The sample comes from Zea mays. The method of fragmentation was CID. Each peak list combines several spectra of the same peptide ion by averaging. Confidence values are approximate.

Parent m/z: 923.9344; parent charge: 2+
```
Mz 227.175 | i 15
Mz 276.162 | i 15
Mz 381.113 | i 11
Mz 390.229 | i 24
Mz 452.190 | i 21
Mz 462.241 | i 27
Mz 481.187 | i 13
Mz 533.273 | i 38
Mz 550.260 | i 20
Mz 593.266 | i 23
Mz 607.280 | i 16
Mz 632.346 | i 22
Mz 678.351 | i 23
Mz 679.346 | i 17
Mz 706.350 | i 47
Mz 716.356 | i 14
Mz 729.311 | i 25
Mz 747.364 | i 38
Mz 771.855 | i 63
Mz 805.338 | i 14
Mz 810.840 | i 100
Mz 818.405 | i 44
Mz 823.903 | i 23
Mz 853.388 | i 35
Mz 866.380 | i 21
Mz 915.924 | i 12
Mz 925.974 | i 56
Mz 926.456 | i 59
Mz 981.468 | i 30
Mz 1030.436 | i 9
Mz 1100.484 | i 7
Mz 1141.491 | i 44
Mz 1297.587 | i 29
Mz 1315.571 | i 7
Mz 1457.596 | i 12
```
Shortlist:
1. IIYC[Carbamidomethyl]GVC[Carbamidomethyl]YADVAWTR: 99%
Mods: carbamidomethylation on C4 and carbamidomethylation on C7
Chemical formula: C83H123N21O23S2
Calculated monoisotopic mass: 1845.8542 Da
Stretches of unproven order: T14-R15
Ions assigned: b2 at 227.175; y2 at 276.162; int. YC[Carbamidomethyl]G at 381.113; b3 at 390.229; y3 at 462.241; y4 at 533.273; b4 at 550.260; b5 at 607.280; y5 at 632.346; a6 at 678.351; a6 isotope at 679.346; b6 at 706.350; y12^2 at 729.311; y6 at 747.364; y13^2 at 810.840; y7 at 818.405; b7 at 866.380; y8 at 981.468; b9 at 1100.484; y9 at 1141.491; y11 at 1297.587; y12 at 1457.596